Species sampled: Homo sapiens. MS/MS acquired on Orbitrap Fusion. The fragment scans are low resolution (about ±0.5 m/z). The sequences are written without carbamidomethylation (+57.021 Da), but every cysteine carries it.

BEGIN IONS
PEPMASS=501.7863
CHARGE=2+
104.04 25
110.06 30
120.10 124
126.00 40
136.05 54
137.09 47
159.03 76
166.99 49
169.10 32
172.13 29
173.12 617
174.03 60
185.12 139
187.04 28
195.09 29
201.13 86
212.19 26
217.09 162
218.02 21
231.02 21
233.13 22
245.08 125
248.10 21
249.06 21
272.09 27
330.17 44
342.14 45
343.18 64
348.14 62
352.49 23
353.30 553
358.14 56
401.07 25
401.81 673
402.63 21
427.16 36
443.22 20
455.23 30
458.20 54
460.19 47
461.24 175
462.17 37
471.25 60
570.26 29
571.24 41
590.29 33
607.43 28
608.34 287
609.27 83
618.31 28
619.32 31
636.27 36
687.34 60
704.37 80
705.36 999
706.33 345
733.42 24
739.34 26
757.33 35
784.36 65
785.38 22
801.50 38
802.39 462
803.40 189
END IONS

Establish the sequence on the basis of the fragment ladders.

The neutral mass is 1001.558 Da for the 2+ precursor at m/z 501.7863.

y ladder as read from the C-terminus, with water plus a proton (19.018) as the base:
y? 185.12: +166.10 = a gap (residues unknown)
y? 348.14: +163.02 = Y
y? 461.24: +113.10 = L/I
y? 608.34: +147.10 = F
y? 705.36: +97.02 = P
y? 802.39: +97.03 = P
The whole peptide (MH+) lies 200.18 above the last y ion, matching a gap (could be A + E, or L/I + S, or T + V, in either order)

That gives [gap 200.18]PPFLY[gap 166.10]; these steps do not settle the rest. Leu and Ile weigh the same, so both are written L.

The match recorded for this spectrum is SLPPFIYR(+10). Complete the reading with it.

Gap 200.18 -> SL (200.116)
Gap 166.10 -> R(+10) (166.109)
Whole peptide: calculated 1001.557 Da, measured 1001.558.

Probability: 0.99
Annotation: imm(F) (120.10), imm(Y) (136.05), a2 (173.12), y1 (185.12), b2 (201.13), y2-H2O (330.17), y2 (348.14), y5^2 (353.30), y6^2 (401.81), y3-H2O (443.22), y3 (461.24), y3 13C (462.17), y4 (608.34), y4 13C (609.27), y5 (705.36), y5 13C (706.33), y6 (802.39), y6 13C (803.40)